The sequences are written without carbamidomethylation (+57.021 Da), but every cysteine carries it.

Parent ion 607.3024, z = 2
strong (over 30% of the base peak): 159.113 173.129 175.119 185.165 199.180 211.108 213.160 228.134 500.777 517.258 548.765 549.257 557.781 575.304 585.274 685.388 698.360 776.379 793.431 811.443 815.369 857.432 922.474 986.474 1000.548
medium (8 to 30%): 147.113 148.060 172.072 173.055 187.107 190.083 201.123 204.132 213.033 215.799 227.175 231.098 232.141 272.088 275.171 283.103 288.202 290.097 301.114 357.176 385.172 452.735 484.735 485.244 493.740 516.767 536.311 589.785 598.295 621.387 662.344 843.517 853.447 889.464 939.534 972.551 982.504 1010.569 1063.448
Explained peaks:
175.119	y1
288.202	y2
685.388	y5
857.432	y7
986.474	y8
493.740	y8^2
228.134	b2
357.176	b3
621.387	y5-CH4SO
793.431	y7-CH4SO
922.474	y8-CH4SO
484.735	y8-H2O^2
548.765	y9-H2O^2
549.257	y9-NH3^2
211.108	b2-NH3
575.304	p-CH4SO^2
598.295	p-H2O^2
Top hit: VQEGDHM(ox)IIR - almost certain
Modified residues: oxidation on M7
Chemical formula: C50H84N16O17S
Calculated monoisotopic mass: 1212.5921 Da
Precursor mass error: -1.5 ppm
Explained intensity: 38%
Bonds covered: 5 of 9
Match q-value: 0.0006
Specificity: one end was not made by the enzyme
Stretches of unproven order: V1-Q2, G4-D5, H6-I8

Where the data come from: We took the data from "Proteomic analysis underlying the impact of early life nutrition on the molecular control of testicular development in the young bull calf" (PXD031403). The sample material stems from Bos taurus. Recorded for this sample: material: testes parenchyma. The protein sample was treated with trypsin for digestion. Spectra from Q Exactive, fragmentation method HCD.